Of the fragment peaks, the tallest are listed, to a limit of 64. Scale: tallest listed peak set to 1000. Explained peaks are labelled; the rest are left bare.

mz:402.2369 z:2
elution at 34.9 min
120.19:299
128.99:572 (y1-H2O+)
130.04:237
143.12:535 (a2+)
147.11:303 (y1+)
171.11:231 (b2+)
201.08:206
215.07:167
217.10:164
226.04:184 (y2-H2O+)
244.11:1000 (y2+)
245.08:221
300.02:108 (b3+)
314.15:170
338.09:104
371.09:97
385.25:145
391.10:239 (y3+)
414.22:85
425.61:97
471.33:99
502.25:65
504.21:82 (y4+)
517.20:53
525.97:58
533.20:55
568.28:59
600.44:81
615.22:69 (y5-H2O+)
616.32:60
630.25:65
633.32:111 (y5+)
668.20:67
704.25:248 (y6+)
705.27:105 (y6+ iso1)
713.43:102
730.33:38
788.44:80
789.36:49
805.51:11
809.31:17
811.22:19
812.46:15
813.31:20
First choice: VAEIFPK
Est. probability: 99%
Calculated mass: 802.4589 Da | Matched intensity: 56% | Backbone bonds with an ion: 6 of 6 | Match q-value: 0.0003 | Observed mass: 802.459 Da | Order taken from the database: none

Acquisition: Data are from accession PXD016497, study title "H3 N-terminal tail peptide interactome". The sample was taken from Xenopus laevis. Sample conditions: material: egg extract; extract: biotinylated H3.3 N-terminal tail peptide pull-down, streptavidin beads. The protease used was trypsin. Instrument: Orbitrap Fusion (fragmentation by HCD). Fragment masses are of low resolution, good to about 0.5 m/z.